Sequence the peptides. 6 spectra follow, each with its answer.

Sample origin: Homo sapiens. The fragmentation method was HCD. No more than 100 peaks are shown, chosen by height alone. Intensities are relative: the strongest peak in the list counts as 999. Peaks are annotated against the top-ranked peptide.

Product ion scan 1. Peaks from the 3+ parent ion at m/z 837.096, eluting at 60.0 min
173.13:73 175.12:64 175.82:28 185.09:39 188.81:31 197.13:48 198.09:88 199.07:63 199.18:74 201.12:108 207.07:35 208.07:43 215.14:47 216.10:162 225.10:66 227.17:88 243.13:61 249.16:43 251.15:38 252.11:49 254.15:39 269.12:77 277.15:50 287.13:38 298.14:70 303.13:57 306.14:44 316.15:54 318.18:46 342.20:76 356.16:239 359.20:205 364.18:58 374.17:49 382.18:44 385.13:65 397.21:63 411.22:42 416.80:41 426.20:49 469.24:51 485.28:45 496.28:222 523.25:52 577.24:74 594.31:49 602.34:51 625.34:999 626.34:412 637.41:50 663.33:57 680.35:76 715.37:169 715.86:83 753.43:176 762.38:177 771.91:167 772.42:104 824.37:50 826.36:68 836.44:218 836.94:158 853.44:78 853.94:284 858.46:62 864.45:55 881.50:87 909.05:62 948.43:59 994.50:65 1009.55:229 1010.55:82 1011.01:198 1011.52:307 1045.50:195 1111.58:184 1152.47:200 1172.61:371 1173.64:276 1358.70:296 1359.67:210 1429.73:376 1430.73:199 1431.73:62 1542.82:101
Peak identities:
625.34,y6
626.34,y6+i
1429.73,y12
1172.61,y10
1011.52,b18-NH3^2+i
1358.70,y11
853.94,y14^2+i
1009.55,y9
1430.73,y12+i
1011.01,b18-NH3^2
753.43,y7
715.37,y12^2
771.91,y13^2
772.42,y13^2+i
1542.82,y13
881.50,y8
1010.55,y9+i
853.44,y14^2
269.12,ASQ-H2O internal
175.12,y1
1431.73,y12+2i
364.18,SYL internal
303.13,SQS internal
864.45,y8-NH3
426.20,b4-NH3
374.17,ASQS internal
287.13,ASQ internal
Peptide call: RASQSVSSYLAWYQQKPGQAPR at M+1
How sure: fairly confident, 90%
Formula: C111H170N34O33
Explained intensity: 50%
Precursor neutral mass: 2508.266 Da (M+1 peak)
Stretches of unproven order: R1-S8, P17-P21

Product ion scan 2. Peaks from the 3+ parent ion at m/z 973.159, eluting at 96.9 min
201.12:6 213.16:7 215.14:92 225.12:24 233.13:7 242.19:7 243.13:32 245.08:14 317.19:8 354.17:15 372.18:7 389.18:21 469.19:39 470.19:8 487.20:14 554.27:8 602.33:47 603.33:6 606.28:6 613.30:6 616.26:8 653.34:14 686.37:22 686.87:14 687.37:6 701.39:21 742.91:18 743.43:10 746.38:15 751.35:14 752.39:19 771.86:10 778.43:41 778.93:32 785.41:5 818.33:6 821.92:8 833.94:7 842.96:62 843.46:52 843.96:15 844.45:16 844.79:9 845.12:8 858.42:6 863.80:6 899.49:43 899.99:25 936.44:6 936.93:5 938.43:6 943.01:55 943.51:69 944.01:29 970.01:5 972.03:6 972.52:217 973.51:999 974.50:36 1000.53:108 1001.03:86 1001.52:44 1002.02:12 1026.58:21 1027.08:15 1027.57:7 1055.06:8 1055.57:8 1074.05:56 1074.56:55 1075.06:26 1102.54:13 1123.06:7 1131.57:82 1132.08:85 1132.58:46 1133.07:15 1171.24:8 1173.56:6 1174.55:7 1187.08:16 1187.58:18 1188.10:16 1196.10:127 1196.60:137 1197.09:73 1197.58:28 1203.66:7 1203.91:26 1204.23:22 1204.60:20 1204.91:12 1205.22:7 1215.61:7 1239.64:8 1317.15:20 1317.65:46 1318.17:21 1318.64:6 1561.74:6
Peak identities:
1196.60,y22^2+i
1196.10,y22^2
1000.53,y19^2
215.14,EI-CO internal
1001.03,y19^2+i
1132.08,y21^2+i
1131.57,y21^2
1197.09,y22^2+2i
943.51,y18^2+i
842.96,y16^2
1074.05,y20^2
1074.56,y20^2+i
943.01,y18^2
843.46,y16^2+i
602.33,y6
1317.65,y24^2+i
1132.58,y21^2+2i
1001.52,y19^2+2i
899.49,y17^2
778.43,y15^2
243.13,EI internal
778.93,y15^2+i
944.01,y18^2+2i
1075.06,y20^2+2i
899.99,y17^2+i
225.12,EI-H2O internal
686.37,y13^2
701.39,y7
1317.15,y24^2
742.91,y14^2
844.45,y16^2+3i
1133.07,y21^2+3i
354.17,EIE-H2O internal
843.96,y16^2+2i
245.08,ED internal
686.87,y13^2+i
487.20,EIED internal
1102.54,y11
1002.02,y19^2+3i
317.19,y3
1123.06,y21-NH3^2
372.18,EIE internal
833.94,y16-H2O^2
603.33,y6+i
201.12,SL internal
687.37,y13^2+2i
785.41,y8-NH3
Peptide call: (+43.01)-IKEIEDFDSLEALRLEGNTVGVEAAR
How sure: fairly confident, 85%
Could also be: IK(+43.01)EIEDFDSLEALRLEGNTVGVEAAR [doubtful, 5%]
Too few site-determining ions to place the modification firmly.
Formula: C125H205N35O45
Explained intensity: 50%
Taxon: Homo sapiens
Precursor neutral mass: 2916.455 Da
Stretches of unproven order: I1-K2, E3-I4, R14-L15, E16-T19, G21-E23, A24-R26

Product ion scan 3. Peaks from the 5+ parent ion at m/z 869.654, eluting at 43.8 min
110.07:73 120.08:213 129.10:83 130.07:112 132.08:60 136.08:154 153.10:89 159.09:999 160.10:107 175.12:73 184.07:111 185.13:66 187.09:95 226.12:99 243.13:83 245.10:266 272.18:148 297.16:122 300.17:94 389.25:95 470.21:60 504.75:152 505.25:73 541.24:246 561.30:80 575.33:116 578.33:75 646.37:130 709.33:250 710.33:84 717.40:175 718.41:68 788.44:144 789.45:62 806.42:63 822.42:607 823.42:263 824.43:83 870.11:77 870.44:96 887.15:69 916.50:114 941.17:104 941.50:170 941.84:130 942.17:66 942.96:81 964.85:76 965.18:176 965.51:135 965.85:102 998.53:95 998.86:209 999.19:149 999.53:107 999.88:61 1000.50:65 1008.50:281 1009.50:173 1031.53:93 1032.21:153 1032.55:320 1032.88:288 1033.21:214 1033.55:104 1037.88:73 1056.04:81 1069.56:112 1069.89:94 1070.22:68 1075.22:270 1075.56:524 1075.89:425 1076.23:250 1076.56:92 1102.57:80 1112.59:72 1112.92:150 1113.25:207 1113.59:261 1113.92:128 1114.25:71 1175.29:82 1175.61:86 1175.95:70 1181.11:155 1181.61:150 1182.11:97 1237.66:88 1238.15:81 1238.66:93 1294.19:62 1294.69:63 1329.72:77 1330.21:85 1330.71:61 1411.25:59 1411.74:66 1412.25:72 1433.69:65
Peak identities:
159.09,Imm-W
822.42,b8
1075.56,y29^3+i
1075.89,y29^3+2i
1032.55,y28^3+i
1032.88,y28^3+2i
1008.50,b9
1075.22,y29^3
245.10,b2
823.42,b8+i
709.33,b7
1076.23,y29^3+3i
541.24,b5
1033.21,y28^3+3i
998.86,y27^3+i
965.18,y26^3+i
717.40,y6
1009.50,b9+i
941.50,y25^3+i
1181.11,y21^2
136.08,Imm-Y
1032.21,y28^3
1181.61,y21^2+i
999.19,y27^3+2i
272.18,LW-CO internal
788.44,y7
965.51,y26^3+2i
646.37,y5
941.84,y25^3+2i
297.16,PQA internal
575.33,y4
916.50,y8
160.10,Imm-W+i
999.53,y27^3+3i
941.17,y25^3
965.85,y26^3+3i
226.12,PQ internal
1182.11,y21^2+2i
389.25,y3
998.53,y27^3
300.17,LW internal
1238.66,y22^2+2i
1031.53,y9
1237.66,y22^2
710.33,b7+i
243.13,IE internal
824.43,b8+2i
1056.04,y19^2
942.96,y17^2
1238.15,y22^2+i
1102.57,y10
1329.72,y24^2
964.85,y26^3
578.33,PQAPAL internal
175.12,y1
1037.88,b28^3
110.07,Imm-H
1412.25,y25^2+2i
1112.59,y20^2
718.41,y6+i
942.17,y25^3+3i
1411.74,y25^2+i
185.13,AL internal
1433.69,y13
1294.69,y23^2+i
1294.19,y23^2
789.45,y7+i
470.21,b4
1411.25,y25^2
Peptide call: PM(+15.99)PQAPALWIETTAYALLHLLLHEGKAEMADQAAAWLTR
How sure: confident, 99%
Formula: C198H307N51O55S2
Explained intensity: 77%
Taxon: Homo sapiens
Precursor neutral mass: 4343.234 Da
Stretches of unproven order: P1-M2, P3-Q4, P6-A7, H23-K26, A27-E28, L37-T38

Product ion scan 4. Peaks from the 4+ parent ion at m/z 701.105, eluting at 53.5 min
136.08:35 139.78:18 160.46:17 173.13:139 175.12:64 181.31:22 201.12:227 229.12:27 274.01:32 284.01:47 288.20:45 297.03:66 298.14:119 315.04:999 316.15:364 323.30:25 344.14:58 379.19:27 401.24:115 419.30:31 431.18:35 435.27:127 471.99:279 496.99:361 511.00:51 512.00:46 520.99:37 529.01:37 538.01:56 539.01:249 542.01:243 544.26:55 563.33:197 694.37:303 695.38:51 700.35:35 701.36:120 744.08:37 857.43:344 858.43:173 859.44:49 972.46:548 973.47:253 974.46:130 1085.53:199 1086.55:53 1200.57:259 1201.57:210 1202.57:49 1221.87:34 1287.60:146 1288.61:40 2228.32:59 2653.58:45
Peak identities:
972.46,y7
316.15,LSD internal
857.43,y6
694.37,y5
1200.57,y9
973.47,y7+i
1201.57,y9+i
1085.53,y8
563.33,y4
858.43,y6+i
1287.60,y10
435.27,y3
298.14,LSD-H2O internal
175.12,y1
344.14,DLD internal
695.38,y5+i
859.44,y6+2i
1202.57,y9+2i
288.20,y2
1288.61,y10+i
136.08,Imm-Y
431.18,SDLD internal
Peptide call: (+43.01)-KEELEEMLVEKLSDLDYMQFIR
How sure: fairly confident, 90%
Formula: C123H197N29O41S2
Explained intensity: 50%
Taxon: Homo sapiens
Precursor neutral mass: 2800.391 Da
Stretches of unproven order: K1-L12

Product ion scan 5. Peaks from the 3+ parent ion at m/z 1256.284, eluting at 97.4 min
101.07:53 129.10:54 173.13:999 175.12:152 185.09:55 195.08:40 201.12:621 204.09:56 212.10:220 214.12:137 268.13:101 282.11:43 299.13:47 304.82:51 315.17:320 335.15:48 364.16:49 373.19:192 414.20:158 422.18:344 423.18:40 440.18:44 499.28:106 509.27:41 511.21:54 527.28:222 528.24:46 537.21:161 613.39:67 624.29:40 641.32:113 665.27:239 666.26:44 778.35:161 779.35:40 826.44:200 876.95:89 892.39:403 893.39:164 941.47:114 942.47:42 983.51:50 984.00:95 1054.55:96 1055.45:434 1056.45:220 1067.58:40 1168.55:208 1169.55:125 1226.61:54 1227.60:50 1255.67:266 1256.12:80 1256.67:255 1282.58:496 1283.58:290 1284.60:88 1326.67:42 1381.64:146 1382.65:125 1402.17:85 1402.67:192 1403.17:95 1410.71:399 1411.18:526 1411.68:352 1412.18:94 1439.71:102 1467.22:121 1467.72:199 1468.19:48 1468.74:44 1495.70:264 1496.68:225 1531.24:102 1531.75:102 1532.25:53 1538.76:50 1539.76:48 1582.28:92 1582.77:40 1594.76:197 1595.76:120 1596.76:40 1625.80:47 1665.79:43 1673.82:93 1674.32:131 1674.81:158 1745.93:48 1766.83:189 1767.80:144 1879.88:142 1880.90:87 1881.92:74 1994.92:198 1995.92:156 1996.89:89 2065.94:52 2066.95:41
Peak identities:
1282.58,y10
1055.45,y8
892.39,y7
422.18,y3
315.17,TVN internal
1283.58,y10+i
1495.70,y12
665.27,y5
527.28,PSTGAL internal
1056.45,y8+i
1168.55,y9
1994.92,y17
1594.76,y13
373.19,PFQ internal
1766.83,y15
893.39,y7+i
778.35,y6
537.21,y4
414.20,PSTGA internal
1995.92,y17+i
175.12,y1
1381.64,y11
1879.88,y16
1382.65,y11+i
1169.55,y9+i
1595.76,y13+i
101.07,Imm-Q
2065.94,y18
335.15,y2
299.13,NPS internal
528.24,y8^2
2066.95,y18+i
423.18,y3+i
1596.76,y13+2i
779.35,y6+i
Peptide call: GTVNPSTGALPFQSLMVADLGDVNVNLYNLQDSC(+57.02)R at M+1
How sure: fairly confident, 85%
Could also be: something unlisted [doubtful, 15%]
Formula: C161H257N45O55S2
Explained intensity: 43%
Taxon: Homo sapiens
Precursor neutral mass: 3765.830 Da (M+1 peak)
Stretches of unproven order: G1-V17, G21-D22

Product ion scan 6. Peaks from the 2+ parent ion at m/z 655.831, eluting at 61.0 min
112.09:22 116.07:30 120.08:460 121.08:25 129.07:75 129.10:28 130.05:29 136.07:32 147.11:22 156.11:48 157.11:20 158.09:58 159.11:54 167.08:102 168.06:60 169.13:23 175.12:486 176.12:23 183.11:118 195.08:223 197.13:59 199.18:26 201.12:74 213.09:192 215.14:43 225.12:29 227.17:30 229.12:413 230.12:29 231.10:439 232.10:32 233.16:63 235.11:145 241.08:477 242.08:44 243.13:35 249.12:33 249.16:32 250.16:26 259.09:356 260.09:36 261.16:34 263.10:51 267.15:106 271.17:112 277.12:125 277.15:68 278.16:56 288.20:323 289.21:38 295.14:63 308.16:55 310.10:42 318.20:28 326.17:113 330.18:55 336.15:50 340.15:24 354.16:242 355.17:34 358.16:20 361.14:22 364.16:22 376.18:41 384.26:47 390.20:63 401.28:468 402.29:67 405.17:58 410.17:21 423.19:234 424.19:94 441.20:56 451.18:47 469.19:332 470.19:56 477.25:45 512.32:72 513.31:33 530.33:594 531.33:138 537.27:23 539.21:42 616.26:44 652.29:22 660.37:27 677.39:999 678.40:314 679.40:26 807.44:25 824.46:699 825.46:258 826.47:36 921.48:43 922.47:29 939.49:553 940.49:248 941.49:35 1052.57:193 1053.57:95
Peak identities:
677.39,y5
824.46,y6
530.33,y4
939.49,y7
175.12,y1
241.08,b2-H2O
401.28,y3
120.08,Imm-F
231.10,a2
229.12,LD internal
259.09,b2
469.19,b4-H2O
288.20,y2
678.40,y5+i
825.46,y6+i
940.49,y7+i
354.16,b3-H2O
1052.57,y8
235.11,DF-CO internal
531.33,y4+i
277.12,FE internal
271.17,y2-NH3
267.15,FF-CO internal
1053.57,y8+i
424.19,FFE internal
201.12,LD-CO internal
512.32,y4-H2O
402.29,y3+i
390.20,FEI internal
295.14,FF internal
158.09,y1-NH3
470.19,b4-H2O+i
263.10,DF internal
384.26,y3-NH3
616.26,b5-H2O
242.08,b2-H2O+i
921.48,y7-H2O
215.14,EL-CO internal
539.21,DFFE internal
376.18,LDF internal
289.21,y2+i
260.09,b2+i
826.47,y6+2i
941.49,y7+2i
243.13,EL internal
355.17,b3-H2O+i
249.12,FE-CO internal
232.10,a2+i
227.17,IL internal
230.12,LD internal+i
922.47,y7-NH3
225.12,EL-H2O internal
660.37,y5-NH3
199.18,IL-CO internal
679.40,y5+2i
121.08,Imm-F+i
807.44,y6-NH3
340.15,ELD-H2O internal
537.27,FFEI internal
176.12,y1+i
112.09,Imm-R-NH3
410.17,DFF internal
358.16,ELD internal
157.11,y1-H2O
Peptide call: EELDFFEILR
How sure: confident, 99%
Formula: C61H91N13O19
Explained intensity: 82%
Taxon: Homo sapiens
Precursor neutral mass: 1309.647 Da
Stretches of unproven order: none